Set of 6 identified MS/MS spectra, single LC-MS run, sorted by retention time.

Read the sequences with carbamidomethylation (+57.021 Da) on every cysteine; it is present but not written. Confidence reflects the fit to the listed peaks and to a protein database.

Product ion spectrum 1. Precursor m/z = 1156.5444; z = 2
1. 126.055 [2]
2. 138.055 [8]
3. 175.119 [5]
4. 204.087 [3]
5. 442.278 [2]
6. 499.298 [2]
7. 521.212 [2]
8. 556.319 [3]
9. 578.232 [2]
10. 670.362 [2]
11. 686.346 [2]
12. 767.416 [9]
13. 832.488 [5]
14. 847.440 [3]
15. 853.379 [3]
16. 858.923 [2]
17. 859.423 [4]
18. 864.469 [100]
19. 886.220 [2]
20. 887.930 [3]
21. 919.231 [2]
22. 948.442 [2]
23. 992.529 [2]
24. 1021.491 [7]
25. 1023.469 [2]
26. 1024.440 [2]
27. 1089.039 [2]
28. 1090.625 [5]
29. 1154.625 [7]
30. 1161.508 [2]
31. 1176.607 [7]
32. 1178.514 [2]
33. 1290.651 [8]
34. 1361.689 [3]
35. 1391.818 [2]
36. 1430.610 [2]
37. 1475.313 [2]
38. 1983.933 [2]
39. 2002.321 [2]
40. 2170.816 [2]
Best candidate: (ac)-GGGGPGGGGPGGGSAGGPSQPPGGGGPGIR
Match confidence: 90%
PTMs: acetylation on the N-terminus
Bonds covered: 13 of 29
Precursor neutral mass: 2311.074 Da
Assigned peaks: 175.119 is y1; 442.278 is y4; 499.298 is y5; 521.212 is b8-H2O; 556.319 is y6; 578.232 is b9-H2O; 670.362 is y8; 767.416 is y9; 847.440 is y10-NH3; 858.923 is y21 2+; 864.469 is y10; 992.529 is y11; 1021.491 is y26 2+; 1176.607 is y13; 1290.651 is y15; 1361.689 is y16; 1430.610 is b20-H2O

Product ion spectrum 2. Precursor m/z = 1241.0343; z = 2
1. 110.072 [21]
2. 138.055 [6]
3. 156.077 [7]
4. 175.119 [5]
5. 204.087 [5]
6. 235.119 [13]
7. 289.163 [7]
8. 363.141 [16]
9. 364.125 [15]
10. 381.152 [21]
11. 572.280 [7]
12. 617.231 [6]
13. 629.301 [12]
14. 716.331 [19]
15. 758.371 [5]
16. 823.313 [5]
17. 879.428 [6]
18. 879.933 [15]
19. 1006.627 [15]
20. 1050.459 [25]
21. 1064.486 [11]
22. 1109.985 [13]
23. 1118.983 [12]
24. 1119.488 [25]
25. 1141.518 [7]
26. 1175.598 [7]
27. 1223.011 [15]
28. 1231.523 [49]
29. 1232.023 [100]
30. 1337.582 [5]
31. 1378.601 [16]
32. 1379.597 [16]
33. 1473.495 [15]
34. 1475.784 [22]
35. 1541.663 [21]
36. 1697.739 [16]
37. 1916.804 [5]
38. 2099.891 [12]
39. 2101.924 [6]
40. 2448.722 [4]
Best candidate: QDHPSSMGVYGQESGGFSGPGENR selected as M+1
Match confidence: 90%
PTMs: none
Bonds covered: 11 of 23
Precursor neutral mass: 2480.054 Da (M+1 peak)
Assigned peaks: 110.072 is immonium H; 175.119 is y1; 235.119 is internal HP; 289.163 is y2; 363.141 is b3-H2O; 364.125 is b3-NH3; 381.152 is b3; 572.280 is y5; 629.301 is y6; 716.331 is y7; 1050.459 is y21 2+; 1064.486 is y11; 1109.985 is y22-H2O 2+; 1118.983 is y22 2+; 1119.488 is y22 2+ iso1; 1231.523 is parent-H2O 2+; 1232.023 is parent-NH3 2+; 1378.601 is y14; 1379.597 is y14 iso1; 1541.663 is y15; 1697.739 is y17

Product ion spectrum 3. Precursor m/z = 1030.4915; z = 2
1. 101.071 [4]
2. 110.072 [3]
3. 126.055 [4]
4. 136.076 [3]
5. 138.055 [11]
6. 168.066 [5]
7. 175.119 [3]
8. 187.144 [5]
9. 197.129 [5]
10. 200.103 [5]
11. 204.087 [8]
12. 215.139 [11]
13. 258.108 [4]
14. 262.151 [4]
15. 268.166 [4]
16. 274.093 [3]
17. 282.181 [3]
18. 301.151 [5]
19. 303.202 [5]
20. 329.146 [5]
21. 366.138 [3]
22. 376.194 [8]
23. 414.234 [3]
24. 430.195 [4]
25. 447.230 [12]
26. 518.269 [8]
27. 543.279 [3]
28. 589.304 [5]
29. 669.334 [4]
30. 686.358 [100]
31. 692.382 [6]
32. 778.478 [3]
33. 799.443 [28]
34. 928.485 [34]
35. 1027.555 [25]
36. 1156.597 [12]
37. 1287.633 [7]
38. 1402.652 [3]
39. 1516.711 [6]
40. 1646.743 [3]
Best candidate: ITAQENDMEVELPAAANSR selected as M+1
Match confidence: 90%
PTMs: none
Bonds covered: 16 of 18
Precursor neutral mass: 2058.968 Da (M+1 peak)
Assigned peaks: 101.071 is immonium Q; 175.119 is y1; 187.144 is a2; 197.129 is b2-H2O; 200.103 is internal AQ; 215.139 is b2; 258.108 is internal QE; 262.151 is y2; 268.166 is b3-H2O; 282.181 is internal LPA; 301.151 is internal TAQ; 329.146 is internal AQE; 376.194 is y3; 414.234 is b4; 430.195 is internal TAQE; 447.230 is y4; 518.269 is y5; 543.279 is b5; 589.304 is y6; 669.334 is y7-NH3; 686.358 is y7; 799.443 is y8; 928.485 is y9; 1027.555 is y10; 1156.597 is y11; 1287.633 is y12; 1402.652 is y13; 1516.711 is y14

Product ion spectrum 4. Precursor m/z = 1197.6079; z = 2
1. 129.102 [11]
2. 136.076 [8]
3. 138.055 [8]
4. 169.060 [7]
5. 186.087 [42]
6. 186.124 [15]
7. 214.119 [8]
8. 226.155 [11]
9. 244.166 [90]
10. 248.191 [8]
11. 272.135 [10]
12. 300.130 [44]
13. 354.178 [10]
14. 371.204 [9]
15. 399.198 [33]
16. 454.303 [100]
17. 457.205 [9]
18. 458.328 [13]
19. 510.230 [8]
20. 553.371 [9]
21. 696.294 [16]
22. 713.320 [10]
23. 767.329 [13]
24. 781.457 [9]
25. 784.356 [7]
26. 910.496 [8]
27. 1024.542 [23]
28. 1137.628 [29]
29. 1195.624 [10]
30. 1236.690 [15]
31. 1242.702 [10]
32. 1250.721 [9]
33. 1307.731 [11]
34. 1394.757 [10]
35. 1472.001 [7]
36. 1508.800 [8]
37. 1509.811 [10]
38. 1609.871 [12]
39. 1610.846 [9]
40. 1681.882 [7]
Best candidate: NANVQDAATNSAVLNENNVPLPK selected as M+1
Match confidence: 90%
PTMs: none
Bonds covered: 16 of 22
Precursor neutral mass: 2393.201 Da (M+1 peak)
Assigned peaks: 129.102 is y1-H2O; 169.060 is b2-NH3; 186.087 is b2; 186.124 is internal NV-CO; 214.119 is internal NV; 226.155 is y2-H2O; 244.166 is y2; 272.135 is a3; 300.130 is b3; 371.204 is a4; 399.198 is b4; 454.303 is y4; 457.205 is internal NVQD; 510.230 is b5-NH3; 553.371 is y5; 696.294 is b7-NH3; 713.320 is b7; 767.329 is b8-NH3; 781.457 is y7; 784.356 is b8; 910.496 is y8; 1024.542 is y9; 1137.628 is y10; 1236.690 is y11; 1307.731 is y12; 1394.757 is y13; 1508.800 is y14; 1509.811 is y14 iso1

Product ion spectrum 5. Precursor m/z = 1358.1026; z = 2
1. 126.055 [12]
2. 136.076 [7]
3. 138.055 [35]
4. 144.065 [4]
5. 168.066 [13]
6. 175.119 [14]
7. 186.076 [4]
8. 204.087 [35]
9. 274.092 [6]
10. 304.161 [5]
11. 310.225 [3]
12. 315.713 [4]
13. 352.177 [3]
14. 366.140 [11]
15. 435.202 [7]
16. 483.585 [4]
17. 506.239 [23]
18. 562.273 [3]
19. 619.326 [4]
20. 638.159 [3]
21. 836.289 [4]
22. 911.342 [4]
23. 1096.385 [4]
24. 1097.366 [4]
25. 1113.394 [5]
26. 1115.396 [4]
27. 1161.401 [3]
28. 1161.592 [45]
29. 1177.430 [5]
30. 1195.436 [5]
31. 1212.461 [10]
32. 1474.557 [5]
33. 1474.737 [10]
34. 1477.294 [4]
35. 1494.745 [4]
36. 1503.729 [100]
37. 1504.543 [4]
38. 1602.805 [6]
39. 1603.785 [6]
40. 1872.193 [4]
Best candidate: SDSTNSEDNYVPMNPGSSTLLAMER
Match confidence: 90%
PTMs: none
Bonds covered: 9 of 24
Precursor neutral mass: 2714.191 Da
Assigned peaks: 136.076 is immonium Y; 175.119 is y1; 304.161 is y2; 435.202 is y3; 506.239 is y4; 619.326 is y5; 836.289 is b8; 1113.394 is b10; 1161.592 is y11; 1195.436 is b11-NH3; 1212.461 is b11; 1503.729 is y14; 1602.805 is y15

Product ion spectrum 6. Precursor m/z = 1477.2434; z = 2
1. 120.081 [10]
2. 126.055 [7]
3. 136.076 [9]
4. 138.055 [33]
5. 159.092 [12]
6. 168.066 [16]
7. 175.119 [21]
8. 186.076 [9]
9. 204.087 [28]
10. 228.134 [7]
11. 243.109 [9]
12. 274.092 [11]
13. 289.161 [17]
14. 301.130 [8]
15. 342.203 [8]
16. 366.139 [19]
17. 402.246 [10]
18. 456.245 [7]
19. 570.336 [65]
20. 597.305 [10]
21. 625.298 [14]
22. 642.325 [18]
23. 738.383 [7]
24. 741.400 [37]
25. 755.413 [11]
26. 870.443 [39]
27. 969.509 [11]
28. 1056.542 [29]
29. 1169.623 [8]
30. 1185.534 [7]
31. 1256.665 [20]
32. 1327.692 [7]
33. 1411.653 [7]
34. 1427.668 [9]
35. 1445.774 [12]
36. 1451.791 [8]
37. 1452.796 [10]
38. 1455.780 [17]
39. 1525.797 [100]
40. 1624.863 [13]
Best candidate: LDLWNLNNDTEVPTASISVEGNPALNR selected as M+1
Match confidence: 90%
PTMs: none
Bonds covered: 16 of 26
Precursor neutral mass: 2952.472 Da (M+1 peak)
Assigned peaks: 159.092 is immonium W; 175.119 is y1; 228.134 is internal NL; 289.161 is y2; 301.130 is internal WN; 342.203 is b3; 402.246 is y3; 570.336 is y5; 625.298 is b5-NH3; 642.325 is b5; 738.383 is b6-NH3; 741.400 is y7; 755.413 is b6; 870.443 is y8; 969.509 is y9; 1056.542 is y10; 1169.623 is y11; 1256.665 is y12; 1327.692 is y13; 1427.668 is b12; 1525.797 is y15; 1624.863 is y16

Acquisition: The specimen is from Homo sapiens. Sample details: strain: SH-SY5Y; material: cells; genotype: tetracycline-inducible TrkA expression, induced; treatment: NGF, unstimulated control (SILAC mix); method: Q Exactive, triple SILAC labelling; extract: whole proteome, fractionated; silac time points: 0, 24, 48 h; fraction: F4. Proteins were subjected to digestion with trypsin. Fragmentation used: HCD.